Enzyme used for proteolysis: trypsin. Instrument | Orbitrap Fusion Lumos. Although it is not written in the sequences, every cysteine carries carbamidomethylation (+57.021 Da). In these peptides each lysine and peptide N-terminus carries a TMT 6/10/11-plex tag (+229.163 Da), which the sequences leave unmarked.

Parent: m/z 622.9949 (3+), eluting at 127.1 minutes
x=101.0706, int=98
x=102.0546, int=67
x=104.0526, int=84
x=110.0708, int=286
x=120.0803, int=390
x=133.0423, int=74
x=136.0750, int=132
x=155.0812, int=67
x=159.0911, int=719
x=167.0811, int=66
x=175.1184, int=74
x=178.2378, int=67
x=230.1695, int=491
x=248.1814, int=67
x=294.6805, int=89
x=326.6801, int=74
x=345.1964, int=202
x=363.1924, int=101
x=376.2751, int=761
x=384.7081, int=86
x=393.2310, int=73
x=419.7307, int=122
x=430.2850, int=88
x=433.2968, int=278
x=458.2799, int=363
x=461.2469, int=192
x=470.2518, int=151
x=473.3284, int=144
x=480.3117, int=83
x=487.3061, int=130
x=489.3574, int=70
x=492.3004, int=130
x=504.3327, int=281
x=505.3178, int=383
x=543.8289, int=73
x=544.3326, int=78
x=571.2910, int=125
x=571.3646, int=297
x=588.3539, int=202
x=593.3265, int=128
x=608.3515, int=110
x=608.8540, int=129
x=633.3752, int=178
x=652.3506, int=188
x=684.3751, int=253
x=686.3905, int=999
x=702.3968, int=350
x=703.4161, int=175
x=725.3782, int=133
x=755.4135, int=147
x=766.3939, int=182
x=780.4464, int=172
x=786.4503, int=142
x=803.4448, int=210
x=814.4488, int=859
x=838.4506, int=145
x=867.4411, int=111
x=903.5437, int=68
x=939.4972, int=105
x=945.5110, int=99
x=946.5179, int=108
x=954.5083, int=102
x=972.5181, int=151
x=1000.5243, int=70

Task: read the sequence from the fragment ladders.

Given a precursor m/z of 622.9949 and a charge of 3+, the neutral mass equals 1865.963 Da.

y ions in order from the C-terminus, measured from water plus a proton (19.018):
y1 376.2751: +357.2573 = K(+229.16)
y2 505.3178: +129.0427 = E
y3 652.3506: +147.0328 = M(+15.99)
y4 766.3939: +114.0433 = N
y5 867.4411: +101.0472 = T
The whole peptide (MH+) lies 999.53 above the last y ion, matching residues not identified by this step

b-ion ladder, read starting at the N-terminus, from a single proton (1.007):
b1 345.1964: +344.1891 = D with the terminal +229.16
b2 458.2799: +113.0835 = L/I
b3 571.3646: +113.0847 = L/I
b4 686.3905: +115.0259 = D
b5 814.4488: +128.0583 = Q
b6 1000.5243: +186.0755 = W

Matched to DILDQWTNM[+15.9949]EK, 1865.960 Da calc. Telling L from I takes more than these masses.

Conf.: near certain, 99%
Peaks accounted for: 101.0706 is imm Q | 102.0546 is imm E | 104.0526 is imm M | 159.0911 is imm W | 230.1695 is tag ion | 294.6805 is y3-CH4SO²⁺ | 326.6801 is y3²⁺ | 345.1964 is b1 | 376.2751 is y1 | 430.2850 is a2 | 458.2799 is b2 | 487.3061 is y2-H2O | 505.3178 is y2 | 571.3646 is b3 | 588.3539 is y3-CH4SO | 652.3506 is y3 | 686.3905 is b4 | 702.3968 is y4-CH4SO | 766.3939 is y4 | 786.4503 is a5 | 803.4448 is y5-CH4SO | 814.4488 is b5 | 867.4411 is y5 | 1000.5243 is b6